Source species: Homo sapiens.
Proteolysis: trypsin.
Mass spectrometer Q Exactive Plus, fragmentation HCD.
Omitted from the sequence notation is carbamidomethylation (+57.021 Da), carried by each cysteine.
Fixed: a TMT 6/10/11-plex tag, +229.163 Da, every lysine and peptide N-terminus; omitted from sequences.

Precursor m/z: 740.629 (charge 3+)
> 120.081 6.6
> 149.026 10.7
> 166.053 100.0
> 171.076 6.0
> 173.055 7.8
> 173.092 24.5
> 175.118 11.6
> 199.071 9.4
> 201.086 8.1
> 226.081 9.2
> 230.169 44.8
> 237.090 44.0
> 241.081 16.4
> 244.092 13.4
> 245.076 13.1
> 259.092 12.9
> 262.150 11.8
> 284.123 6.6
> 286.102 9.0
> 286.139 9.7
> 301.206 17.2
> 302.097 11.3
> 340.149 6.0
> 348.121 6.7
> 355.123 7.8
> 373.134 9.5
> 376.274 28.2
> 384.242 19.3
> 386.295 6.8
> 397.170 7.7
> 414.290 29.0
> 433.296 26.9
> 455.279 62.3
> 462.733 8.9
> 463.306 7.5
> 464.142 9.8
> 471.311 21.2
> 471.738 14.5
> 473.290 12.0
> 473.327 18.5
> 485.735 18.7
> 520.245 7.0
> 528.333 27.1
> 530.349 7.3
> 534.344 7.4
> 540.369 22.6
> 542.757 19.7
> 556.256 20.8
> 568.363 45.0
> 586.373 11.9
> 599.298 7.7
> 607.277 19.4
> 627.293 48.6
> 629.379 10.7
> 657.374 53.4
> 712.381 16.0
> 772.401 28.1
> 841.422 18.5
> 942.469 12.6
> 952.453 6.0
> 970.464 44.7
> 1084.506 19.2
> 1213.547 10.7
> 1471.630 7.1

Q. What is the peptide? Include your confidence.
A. ALGGEDS[+79.9663]ENEEELGDEAM[+15.9949] (very strong)

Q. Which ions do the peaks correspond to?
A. y1 166.053 | y2-CH4SO 173.092 | int(GGE-H2O) 226.081 | cleaved tag 230.169 | y2 237.090 | int(GGE) 244.092 | int(LGD) 286.139 | b1 301.206 | int(GED) 302.097 | y3-H2O 348.121 | int(ENE-H2O) 355.123 | int(ENE) 373.134 | a2 386.295 | b2 414.290 | b3 471.311 | b4 528.333 | a5 629.379 | b5 657.374 | b6 772.401 | b7-H3PO4 841.422 | b8-H3PO4 970.464 | b9-H3PO4 1084.506 | b10-H3PO4 1213.547 | b12-H3PO4 1471.630

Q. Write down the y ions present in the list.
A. y1 and y2.

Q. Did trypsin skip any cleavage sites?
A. Zero missed sites.

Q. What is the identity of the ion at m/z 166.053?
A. m/z 166.053 is labelled y1, which refers to the last residue (M), charge 1+.

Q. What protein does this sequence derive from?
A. Myb-binding protein 1A (MYBBP1A, Q9BQG0), residues 769 to 786.